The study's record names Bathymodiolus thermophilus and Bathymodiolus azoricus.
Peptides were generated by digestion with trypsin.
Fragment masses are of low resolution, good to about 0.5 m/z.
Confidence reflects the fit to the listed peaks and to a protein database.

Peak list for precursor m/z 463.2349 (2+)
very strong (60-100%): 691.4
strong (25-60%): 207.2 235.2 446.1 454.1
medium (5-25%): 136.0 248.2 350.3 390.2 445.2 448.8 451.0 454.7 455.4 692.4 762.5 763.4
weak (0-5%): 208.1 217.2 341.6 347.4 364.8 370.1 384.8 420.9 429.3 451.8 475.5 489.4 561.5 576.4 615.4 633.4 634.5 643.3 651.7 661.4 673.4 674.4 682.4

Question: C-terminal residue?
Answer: The residue is lysine (K).

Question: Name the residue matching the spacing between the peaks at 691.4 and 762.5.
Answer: The separation is 71.1, consistent with alanine (A) at residue mass 71.0.

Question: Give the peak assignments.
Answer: a2+ = 207.2, b2-H2O+ = 217.2, b2+ = 235.2, y2+ = 248.2, y3+ = 347.4, b3+ = 350.3, b4+ = 451.0, b4+ isotope = 451.8, parent-H2O++ = 454.1, y4+ = 475.5, y5+ = 576.4, b6-NH3+ = 661.4, y6-H2O+ = 673.4, y6+ = 691.4, y6+ isotope = 692.4, y7+ = 762.5

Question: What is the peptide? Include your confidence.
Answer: YADTQVTK
Certainty: 0.99

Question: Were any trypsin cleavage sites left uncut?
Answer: The peptide contains none.

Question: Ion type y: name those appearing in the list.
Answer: y2, y3, y4, y5, y6 and y7.

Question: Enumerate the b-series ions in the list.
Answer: b2, b3 and b4.